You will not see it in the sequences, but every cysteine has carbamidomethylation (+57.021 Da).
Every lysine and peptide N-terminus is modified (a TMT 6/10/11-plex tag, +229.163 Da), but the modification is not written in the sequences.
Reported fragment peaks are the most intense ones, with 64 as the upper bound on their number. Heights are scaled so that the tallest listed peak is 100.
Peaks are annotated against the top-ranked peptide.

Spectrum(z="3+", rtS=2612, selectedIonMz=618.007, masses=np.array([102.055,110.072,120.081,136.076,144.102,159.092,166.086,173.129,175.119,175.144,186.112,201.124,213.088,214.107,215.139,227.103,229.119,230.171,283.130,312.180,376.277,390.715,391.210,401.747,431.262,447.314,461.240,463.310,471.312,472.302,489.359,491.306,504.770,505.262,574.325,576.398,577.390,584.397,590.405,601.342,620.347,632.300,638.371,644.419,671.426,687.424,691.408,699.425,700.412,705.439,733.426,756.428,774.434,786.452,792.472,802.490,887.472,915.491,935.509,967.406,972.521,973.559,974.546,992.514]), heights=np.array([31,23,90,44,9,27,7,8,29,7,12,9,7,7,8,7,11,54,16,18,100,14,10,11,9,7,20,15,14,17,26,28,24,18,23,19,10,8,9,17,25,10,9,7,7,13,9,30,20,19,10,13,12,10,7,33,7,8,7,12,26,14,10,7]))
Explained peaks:
- 102.055: Imm-E
- 120.081: Imm-F
- 230.171: cleaved tag
- 376.277: y1
- 471.312: b2
- 491.306: y2
- 584.397: b3
- 620.347: y3
- 671.426: a4
- 699.425: b4
- 733.426: y4
- 786.452: b5
- 915.491: b6
- 972.521: b7
Candidate: QLLDSEGFLEDK
Certainty: fairly high
Alternative assignments: none
Calculated monoisotopic mass: 1851.0031 Da
Share of listed intensity explained: 38%
Bonds covered: 10 of 11
From protein: TBC1 domain family member 9B (TBC1D9B, Q66K14)
Protein positions: 251-262
Organism: Homo sapiens
Order not shown by the fragments: Q1-L2
Another precursor seems to contribute: ACLISLGYDVENDR (3+, m/z 618.65): y1 175.119, b2 461.240, b3 574.325, y5 632.300, b5 774.434, y8 967.406

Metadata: The sample was sourced from Homo sapiens. Protease for the digest: trypsin. How were the spectra acquired? On Q Exactive, using HCD.